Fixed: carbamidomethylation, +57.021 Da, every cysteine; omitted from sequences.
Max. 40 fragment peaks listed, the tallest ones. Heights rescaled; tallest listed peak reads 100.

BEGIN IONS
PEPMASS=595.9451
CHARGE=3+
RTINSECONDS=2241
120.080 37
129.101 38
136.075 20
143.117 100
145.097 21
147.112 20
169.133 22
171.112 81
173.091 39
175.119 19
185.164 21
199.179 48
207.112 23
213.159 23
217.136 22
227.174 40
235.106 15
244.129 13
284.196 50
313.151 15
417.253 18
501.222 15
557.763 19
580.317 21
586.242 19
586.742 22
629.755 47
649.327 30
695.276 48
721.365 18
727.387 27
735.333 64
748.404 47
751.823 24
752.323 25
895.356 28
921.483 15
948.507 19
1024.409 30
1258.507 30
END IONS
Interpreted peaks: F immonium = 120.080; y1-18 = 129.101; a2 = 143.117; y1 = 147.112; b2 = 171.112; internal VI-28 = 185.164; internal IL-28 = 199.179; internal SF-28 = 207.112; internal VI = 213.159; internal IL = 227.174; internal SF = 235.106; b3 = 284.196; y4 = 501.222; y9^2+ = 586.242; y9^2+ isotope = 586.742; y10^2+ = 629.755; y11^2+ = 695.276; y6 = 735.333; y7 = 895.356; y8 = 1024.409; y10 = 1258.507
Candidate: AVILMSFECPHCGHK
Confidence: firm
Elemental formula: C77H120N22O21S3
Theoretical neutral mass: 1784.8161 Da
Cleavages seen: 10 of 14
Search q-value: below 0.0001
From protein: Zinc finger protein ZPR1 homolog (W03F9.1, O16999)
Residues: 49-63
Order not shown by the fragments: A1-V2, P10-H11, C12-H14

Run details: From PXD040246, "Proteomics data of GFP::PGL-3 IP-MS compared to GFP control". The sample is from Caenorhabditis elegans. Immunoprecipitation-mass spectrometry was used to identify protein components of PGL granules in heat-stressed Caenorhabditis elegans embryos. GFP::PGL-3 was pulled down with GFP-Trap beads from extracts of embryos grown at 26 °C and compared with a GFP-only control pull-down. Sample details: material: embryos; treatment: heat stress (26 °C); extract: GFP-Trap immunoprecipitation. Digested with trypsin. MS/MS on Orbitrap Exploris 480, fragmentation by HCD.